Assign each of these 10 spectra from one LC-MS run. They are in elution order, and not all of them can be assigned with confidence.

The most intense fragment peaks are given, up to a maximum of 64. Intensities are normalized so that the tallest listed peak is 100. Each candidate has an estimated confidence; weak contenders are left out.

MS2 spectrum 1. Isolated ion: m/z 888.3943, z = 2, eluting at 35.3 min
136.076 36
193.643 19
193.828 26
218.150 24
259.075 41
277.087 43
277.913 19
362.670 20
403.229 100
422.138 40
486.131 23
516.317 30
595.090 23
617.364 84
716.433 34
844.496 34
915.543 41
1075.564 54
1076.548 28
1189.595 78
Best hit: EM[Oxidation]YM[Oxidation]NC[Carbamidomethyl]AQVTIGGAAK - near certain
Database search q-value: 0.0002; From protein: DNA, SC023 (AO090023000525, Q2UHA2); Residues whose order the peaks leave open: E1-M2, Y3-M4, G12-A14, A15-K16
Peaks accounted for: 403.229 is y5+, 617.364 is y7+, 1189.595 is y12+, 1075.564 is y11+, 277.087 is b2+, 915.543 is y10+, 259.075 is b2-H2O+, 422.138 is b3-H2O+, 136.076 is immonium Y, 844.496 is y9+, 716.433 is y8+, 516.317 is y6+, 218.150 is y2+

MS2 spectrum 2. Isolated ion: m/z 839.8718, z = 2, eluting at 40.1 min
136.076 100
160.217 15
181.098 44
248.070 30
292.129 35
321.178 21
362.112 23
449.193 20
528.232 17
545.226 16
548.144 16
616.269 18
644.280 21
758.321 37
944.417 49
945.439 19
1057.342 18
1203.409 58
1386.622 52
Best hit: LDGSSFQSVNC[Carbamidomethyl]YSSK - very likely
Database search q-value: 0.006; From protein: DNA, SC010 (AO090010000562, Q2TWG9); Residues whose order the peaks leave open: L1-Q7, S8-V9, C11-Y12, S13-K15
Peaks accounted for: 136.076 is immonium Y, 944.417 is y8+, 758.321 is y6+, 644.280 is y5+, 321.178 is y3+, 528.232 is y9-NH3++

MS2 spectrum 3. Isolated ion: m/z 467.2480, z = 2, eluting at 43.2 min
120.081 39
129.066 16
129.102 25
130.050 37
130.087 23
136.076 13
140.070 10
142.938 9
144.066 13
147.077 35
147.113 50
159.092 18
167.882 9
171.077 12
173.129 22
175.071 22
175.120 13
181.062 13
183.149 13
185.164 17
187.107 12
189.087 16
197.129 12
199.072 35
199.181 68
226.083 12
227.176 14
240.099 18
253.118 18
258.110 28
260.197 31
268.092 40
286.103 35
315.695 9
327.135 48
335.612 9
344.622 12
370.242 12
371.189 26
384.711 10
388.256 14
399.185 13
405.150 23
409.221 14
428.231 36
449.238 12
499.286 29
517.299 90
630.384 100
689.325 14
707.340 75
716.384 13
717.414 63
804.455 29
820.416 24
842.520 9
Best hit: [Acetyl]-SSSLEQLK - near certain
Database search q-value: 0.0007; From protein: Transaldolase (AO090020000520, Q2U426); Residues whose order the peaks leave open: none
Peaks accounted for: 630.384 is y5+, 517.299 is y4+, 717.414 is y6+, 147.113 is y1+, 130.050 is b1+, 286.103 is b3-H2O+, 199.072 is b2-H2O+, 260.197 is y2+, 499.286 is y4-H2O+, 804.455 is y7+, 129.102 is y1-H2O+, 130.087 is y1-NH3+, 189.087 is a2+, 388.256 is y3+, 399.185 is b4-H2O+, 315.695 is y5++

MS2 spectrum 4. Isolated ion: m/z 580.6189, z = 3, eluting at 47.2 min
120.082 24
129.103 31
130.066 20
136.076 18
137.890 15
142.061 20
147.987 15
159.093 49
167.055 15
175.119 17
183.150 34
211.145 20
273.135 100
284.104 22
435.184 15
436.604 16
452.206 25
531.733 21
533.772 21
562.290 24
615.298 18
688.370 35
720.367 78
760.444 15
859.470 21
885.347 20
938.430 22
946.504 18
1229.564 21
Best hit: NWPIYKDDTTIAM[Oxidation]R - very likely
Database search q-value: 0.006; Residues whose order the peaks leave open: N1-W2, P3-I4, D7-M13
Peaks accounted for: 273.135 is a2+, 720.367 is y12++, 159.093 is immonium W, 688.370 is y12-CH4SO++, 183.150 is int PI-CO, 938.430 is y8+, 284.104 is b2-NH3+, 533.772 is y9++, 211.145 is int PI, 615.298 is y10++, 136.076 is immonium Y, 175.119 is y1+

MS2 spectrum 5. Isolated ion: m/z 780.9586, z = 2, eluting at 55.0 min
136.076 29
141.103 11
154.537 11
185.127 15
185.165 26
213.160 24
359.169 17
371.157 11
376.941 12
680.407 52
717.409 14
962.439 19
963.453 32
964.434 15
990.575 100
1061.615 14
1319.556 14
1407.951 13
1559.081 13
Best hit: AILTTAPNVPPPITR - very likely
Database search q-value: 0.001; From protein: Copper-containing nitrite reductase (AO090012000170, Q2UDH5); Residues whose order the peaks leave open: A1-I2, L3-T5, P7-V9, P10-R15
Peaks accounted for: 990.575 is y9+, 680.407 is y6+, 185.127 is b2+, 1061.615 is y10+

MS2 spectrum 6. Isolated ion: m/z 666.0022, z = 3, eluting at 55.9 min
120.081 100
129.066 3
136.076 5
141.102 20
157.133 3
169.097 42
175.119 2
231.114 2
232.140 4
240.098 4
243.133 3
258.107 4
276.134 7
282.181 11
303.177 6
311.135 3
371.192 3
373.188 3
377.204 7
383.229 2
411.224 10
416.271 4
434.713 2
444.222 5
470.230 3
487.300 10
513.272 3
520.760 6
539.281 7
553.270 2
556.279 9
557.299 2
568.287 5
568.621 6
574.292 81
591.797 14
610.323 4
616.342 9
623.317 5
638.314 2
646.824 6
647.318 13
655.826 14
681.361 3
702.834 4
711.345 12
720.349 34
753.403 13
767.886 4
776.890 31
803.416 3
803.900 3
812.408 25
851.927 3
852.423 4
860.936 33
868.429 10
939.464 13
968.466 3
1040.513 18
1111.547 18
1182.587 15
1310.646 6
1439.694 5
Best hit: AGFPAIEQAATADHEALAGR - near certain
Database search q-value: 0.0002; From protein: DNA, SC009 (AO090009000086, Q2UV18); Residues whose order the peaks leave open: A1-G2, A16-L17
Peaks accounted for: 120.081 is immonium F, 574.292 is y17+++, 169.097 is int PA, 720.349 is y14++, 860.936 is y17++, 776.890 is y15++, 812.408 is y16++, 141.102 is int PA-CO, 1111.547 is y11+, 1040.513 is y10+, 1182.587 is y12+, 591.797 is y12++, 655.826 is y13++, 647.318 is y13-NH3++, 753.403 is y7+, 939.464 is y9+, 711.345 is y14-H2O++, 282.181 is int PAI, 868.429 is y8+, 487.300 is y5+, 411.224 is int PAIE, 616.342 is y6+, 556.279 is y11++, 377.204 is y7++, 276.134 is b3+, 539.281 is int PAIEQ, 1310.646 is y13+, 646.824 is y13-H2O++, 303.177 is y3+, 520.760 is y10++, 623.317 is y18+++, 444.222 is b5+, 1439.694 is y14+, 610.323 is int PAIEQA, 232.140 is y2+, 767.886 is y15-H2O++, 258.107 is int EQ, 240.098 is int EQ-H2O, 852.423 is y17-NH3++, 243.133 is int IE, 129.066 is b2+, 851.927 is y17-H2O++, 803.900 is y16-NH3++, 373.188 is b4+, 371.192 is int IEQ, 175.119 is y1+, 434.713 is y8++

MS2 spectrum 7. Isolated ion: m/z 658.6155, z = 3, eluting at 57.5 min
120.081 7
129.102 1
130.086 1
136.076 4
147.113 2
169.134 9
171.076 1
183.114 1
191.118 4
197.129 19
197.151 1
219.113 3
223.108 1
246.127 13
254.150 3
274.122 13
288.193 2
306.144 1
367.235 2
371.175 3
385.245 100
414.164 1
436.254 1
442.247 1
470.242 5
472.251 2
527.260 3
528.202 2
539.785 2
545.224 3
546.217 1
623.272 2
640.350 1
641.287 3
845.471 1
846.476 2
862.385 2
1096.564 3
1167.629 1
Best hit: TDNTIQEYM[Oxidation]WNGDGWK - toss-up
Peaks accounted for: 136.076 is immonium Y, 862.385 is y7+, 147.113 is y1+, 129.102 is y1-H2O+, 414.164 is b4-H2O+, 130.086 is y1-NH3+

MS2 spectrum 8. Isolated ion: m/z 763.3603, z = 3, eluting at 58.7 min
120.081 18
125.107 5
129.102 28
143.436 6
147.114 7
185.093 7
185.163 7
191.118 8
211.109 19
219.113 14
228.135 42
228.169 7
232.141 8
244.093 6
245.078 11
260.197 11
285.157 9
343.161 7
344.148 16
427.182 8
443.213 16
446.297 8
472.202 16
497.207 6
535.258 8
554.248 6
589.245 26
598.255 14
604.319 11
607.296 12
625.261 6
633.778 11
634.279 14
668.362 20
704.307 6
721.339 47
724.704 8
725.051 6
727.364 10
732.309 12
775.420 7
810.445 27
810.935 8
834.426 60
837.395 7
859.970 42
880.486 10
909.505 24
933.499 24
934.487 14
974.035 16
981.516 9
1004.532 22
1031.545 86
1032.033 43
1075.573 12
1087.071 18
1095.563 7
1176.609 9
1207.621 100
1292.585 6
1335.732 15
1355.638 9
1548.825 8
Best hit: FAANGNYGSETTAAVINNFNGR - very likely
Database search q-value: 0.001; From protein: DNA, SC005 (AO090005001484, Q2UPW2); Residues whose order the peaks leave open: F1-A2, A3-T11, N18-N20, G21-R22
Peaks accounted for: 834.426 is y7+, 721.339 is y6+, 933.499 is y8+, 1004.532 is y9+, 120.081 is immonium F, 219.113 is b2+, 1075.573 is y10+, 607.296 is y5+, 1176.609 is y11+, 232.141 is y2+, 191.118 is a2+, 704.307 is y6-NH3+

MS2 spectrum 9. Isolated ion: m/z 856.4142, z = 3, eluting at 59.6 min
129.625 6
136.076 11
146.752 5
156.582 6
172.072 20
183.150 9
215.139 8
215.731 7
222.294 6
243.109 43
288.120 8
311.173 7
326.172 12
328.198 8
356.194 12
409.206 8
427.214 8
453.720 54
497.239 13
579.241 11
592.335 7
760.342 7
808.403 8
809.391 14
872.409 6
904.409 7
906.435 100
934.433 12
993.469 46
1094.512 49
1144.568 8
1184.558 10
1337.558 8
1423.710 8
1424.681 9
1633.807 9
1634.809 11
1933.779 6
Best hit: GNAITGEYQPIDTLTSPGC[Carbamidomethyl]STSGIK - very likely
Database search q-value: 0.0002; From protein: Ribonuclease T2 (rntB, P10281); Residues whose order the peaks leave open: G1-N2, T5-Q9, P10-I11, D12-L14, G18-C19, S20-K25
Peaks accounted for: 906.435 is y9+, 453.720 is y9++, 1094.512 is y11+, 993.469 is y10+, 243.109 is b3+, 172.072 is b2+, 809.391 is y8+, 497.239 is y10++, 356.194 is b4+, 326.172 is int PID, 934.433 is b9+, 1634.809 is y16+ 13C, 136.076 is immonium Y, 1633.807 is y16+, 1144.568 is b11+, 215.139 is int IT, 808.403 is y16-H2O++, 328.198 is a4+, 288.120 is int TGE, 592.335 is y6+

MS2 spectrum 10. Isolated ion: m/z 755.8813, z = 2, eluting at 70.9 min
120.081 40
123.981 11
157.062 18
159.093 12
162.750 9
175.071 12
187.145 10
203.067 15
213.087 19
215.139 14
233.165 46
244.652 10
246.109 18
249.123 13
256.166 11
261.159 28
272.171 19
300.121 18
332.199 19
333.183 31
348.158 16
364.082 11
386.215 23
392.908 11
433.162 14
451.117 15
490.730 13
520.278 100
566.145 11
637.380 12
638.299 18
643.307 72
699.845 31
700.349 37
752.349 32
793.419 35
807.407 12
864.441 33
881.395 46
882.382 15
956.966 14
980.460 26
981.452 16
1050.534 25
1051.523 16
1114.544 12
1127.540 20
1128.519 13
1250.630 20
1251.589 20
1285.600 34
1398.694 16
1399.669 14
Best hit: IFAEWASSVPFEK - near certain
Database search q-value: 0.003; From protein: DNA, SC166 (AO090166000031, Q2U9S9); Residues whose order the peaks leave open: I1-F2, S7-V9, P10-K13
Peaks accounted for: 520.278 is y4+, 233.165 is a2+, 120.081 is immonium F, 700.349 is b6-H2O+, 793.419 is y7+, 864.441 is y8+, 261.159 is b2+, 1050.534 is y9+, 1250.630 is y11+, 332.199 is b3+, 246.109 is int ASS, 348.158 is int FAE, 159.093 is immonium W

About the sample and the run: Species in the dataset: Lathyrus oleraceus and Aspergillus oryzae RIB40. The study asks how spore inoculum size affects solid-state fermentation of whole yellow pea by Aspergillus oryzae, grown for 7 days. Aqueous extracts of colonized peas from different inoculum sizes were compared by secretome proteomics, alongside enzyme assays, colonization, biomass loss and sporulation. Sample conditions: material: aqueous extract of colonized pea; time: 7 days; medium: whole yellow pea (solid-state fermentation). The peptides result from digestion with trypsin. Acquisition was done on Orbitrap Exploris 480.